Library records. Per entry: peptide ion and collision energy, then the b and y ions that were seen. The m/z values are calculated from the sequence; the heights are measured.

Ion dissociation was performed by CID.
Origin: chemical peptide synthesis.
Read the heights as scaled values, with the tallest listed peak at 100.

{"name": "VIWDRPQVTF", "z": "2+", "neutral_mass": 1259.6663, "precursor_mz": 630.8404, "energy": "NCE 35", "mz_array": [213.160, 267.134, 366.202, 399.239, 448.243, 497.777, 514.266, 524.764, 548.301, 581.306, 591.314, 670.367, 747.415, 862.442, 895.478, 994.547, 1048.521, 1095.595], "intensity_array": [10, 28, 2, 3, 3, 15, 4, 44, 100, 3, 20, 22, 7, 11, 10, 50, 56, 8], "label": ["b2+", "y2+", "y3+", "b3+", "b7++", "b8++", "b4+", "y8++", "b9++", "y9++", "y5+", "b5+", "y6+", "y7+", "b7+", "b8+", "y8+", "b9+"]}

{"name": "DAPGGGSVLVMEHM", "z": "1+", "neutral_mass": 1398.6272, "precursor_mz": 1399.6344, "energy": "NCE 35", "mz_array": [455.188, 547.200, 641.289, 646.269, 754.373, 759.353, 853.441, 858.421, 945.453, 984.482, 1002.475, 1059.496, 1113.525, 1116.518, 1213.570, 1250.583, 1284.608], "intensity_array": [1, 9, 3, 12, 5, 16, 15, 4, 5, 10, 5, 9, 15, 21, 88, 55, 100], "label": ["b6+", "y4+", "b8+", "y5+", "b9+", "y6+", "b10+", "y7+", "y8+", "b11+", "y9+", "y10+", "b12+", "y11+", "y12+", "b13+", "y13+"]}

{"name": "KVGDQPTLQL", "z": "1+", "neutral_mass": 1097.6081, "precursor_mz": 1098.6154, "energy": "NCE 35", "mz_array": [373.245, 400.219, 528.278, 571.345, 625.330, 699.404, 726.378, 839.462, 871.452, 967.521, 970.520], "intensity_array": [1, 7, 16, 35, 2, 38, 13, 84, 4, 100, 17], "label": ["y3+", "b4+", "b5+", "y5+", "b6+", "y6+", "b7+", "b8+", "y8+", "b9+", "y9+"]}

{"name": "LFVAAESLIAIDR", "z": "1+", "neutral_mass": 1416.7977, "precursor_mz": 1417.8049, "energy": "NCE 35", "mz_array": [474.267, 502.302, 587.351, 631.345, 700.435, 718.377, 787.467, 831.461, 916.510, 944.545, 987.547, 1015.582, 1058.584, 1128.666, 1157.652, 1304.721], "intensity_array": [5, 3, 7, 7, 16, 9, 100, 15, 9, 17, 10, 20, 16, 4, 13, 5], "label": ["y4+", "b5+", "y5+", "b6+", "y6+", "b7+", "y7+", "b8+", "y8+", "b9+", "y9+", "b10+", "y10+", "b11+", "y11+", "y12+"]}

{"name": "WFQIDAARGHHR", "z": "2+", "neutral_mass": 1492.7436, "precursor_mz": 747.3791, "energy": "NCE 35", "mz_array": [312.178, 334.155, 402.720, 449.237, 460.234, 462.214, 494.754, 506.258, 516.776, 523.264, 575.298, 580.805, 591.794, 654.339, 660.323, 662.359, 690.325, 733.396, 761.362, 804.434, 832.399, 919.461, 988.500, 1032.545, 1045.521, 1182.580, 1319.639], "intensity_array": [11, 12, 100, 14, 6, 21, 5, 46, 5, 2, 5, 13, 7, 11, 20, 11, 38, 7, 2, 84, 4, 7, 27, 3, 10, 26, 87], "label": ["y2+", "b2+", "y7++", "y3+", "y8++", "b3+", "b8++", "y4+", "y9++", "b9++", "b4+", "y10++", "b10++", "y11++", "b11++", "y5+", "b5+", "y6+", "b6+", "y7+", "b7+", "y8+", "b8+", "y9+", "b9+", "b10+", "b11+"]}

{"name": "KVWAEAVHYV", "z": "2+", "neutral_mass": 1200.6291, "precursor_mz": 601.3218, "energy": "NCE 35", "mz_array": [228.171, 281.150, 307.668, 414.250, 418.208, 461.251, 485.287, 487.740, 517.277, 537.274, 542.782, 588.314, 614.330, 685.367, 717.357, 784.435, 788.394, 921.494, 974.473, 1073.542], "intensity_array": [8, 16, 1, 5, 24, 100, 7, 6, 5, 4, 94, 12, 7, 5, 13, 36, 17, 39, 51, 26], "label": ["b2+", "y2+", "b5++", "b3+", "y3+", "b8++", "b4+", "y8++", "y4+", "y9++", "b9++", "y5+", "b5+", "b6+", "y6+", "b7+", "y7+", "b8+", "y8+", "y9+"]}

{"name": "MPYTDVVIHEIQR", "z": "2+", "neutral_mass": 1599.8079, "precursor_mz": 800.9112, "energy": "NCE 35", "mz_array": [303.178, 392.164, 398.227, 416.262, 447.761, 493.212, 497.296, 545.304, 554.809, 593.284, 605.333, 608.238, 649.826, 682.363, 686.865, 707.307, 713.855, 735.391, 795.447, 806.375, 894.516, 919.459, 993.584, 1056.518, 1108.611, 1185.561, 1209.659, 1298.645, 1372.722, 1426.703, 1469.775], "intensity_array": [4, 16, 2, 16, 4, 4, 5, 35, 4, 2, 19, 21, 5, 100, 56, 24, 6, 70, 45, 4, 71, 14, 46, 20, 31, 15, 39, 9, 18, 11, 4], "label": ["y2+", "b3+", "y6++", "y3+", "y7++", "b4+", "y8++", "y4+", "y9++", "b10++", "y10++", "b5+", "b11++", "y5+", "y11++", "b6+", "b12++", "y12++", "y6+", "b7+", "y7+", "b8+", "y8+", "b9+", "y9+", "b10+", "y10+", "b11+", "y11+", "b12+", "y12+"]}

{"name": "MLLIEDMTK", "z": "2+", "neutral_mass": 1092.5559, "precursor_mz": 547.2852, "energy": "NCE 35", "mz_array": [245.132, 248.160, 358.216, 379.201, 425.223, 471.300, 481.765, 494.228, 600.343, 623.271, 715.370, 736.355, 846.410, 849.439, 947.458, 962.523], "intensity_array": [38, 2, 30, 2, 9, 11, 3, 8, 3, 39, 2, 56, 2, 100, 4, 7], "label": ["b2+", "y2+", "b3+", "y3+", "y7++", "b4+", "y8++", "y4+", "b5+", "y5+", "b6+", "y6+", "b7+", "y7+", "b8+", "y8+"]}